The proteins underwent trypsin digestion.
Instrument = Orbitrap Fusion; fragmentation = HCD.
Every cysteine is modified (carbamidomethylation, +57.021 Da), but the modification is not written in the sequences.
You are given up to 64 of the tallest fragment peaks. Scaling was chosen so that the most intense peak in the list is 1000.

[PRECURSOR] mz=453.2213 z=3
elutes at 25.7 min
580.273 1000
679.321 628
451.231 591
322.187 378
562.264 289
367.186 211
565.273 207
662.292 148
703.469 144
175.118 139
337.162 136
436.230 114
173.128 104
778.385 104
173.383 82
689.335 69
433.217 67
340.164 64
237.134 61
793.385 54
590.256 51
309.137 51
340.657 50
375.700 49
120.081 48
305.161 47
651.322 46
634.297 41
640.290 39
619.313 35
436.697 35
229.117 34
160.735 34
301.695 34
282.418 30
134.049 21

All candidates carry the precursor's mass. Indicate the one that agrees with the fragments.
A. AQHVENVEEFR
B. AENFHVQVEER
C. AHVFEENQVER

Selected: A, AQHVENVEEFR. In terms of matched b and y ions, the counts are 11 for A, 1 for B and 1 for C.

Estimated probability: 0.99
Ion assignments: 175.118: y_1; 322.187: y_2; 451.231: y_3; 580.273: y_4; 793.385: y_6; 337.162: b_3; 436.230: b_4; 565.273: b_5; 679.321: b_6; 340.164: b_6^2+; 778.385: b_7; 305.161: y_2-NH3; 433.217: y_3-H2O; 562.264: y_4-H2O; 662.292: b_6-NH3; 651.322: a_6; 229.117: int VE; 237.134: int HV; 120.081: imm. F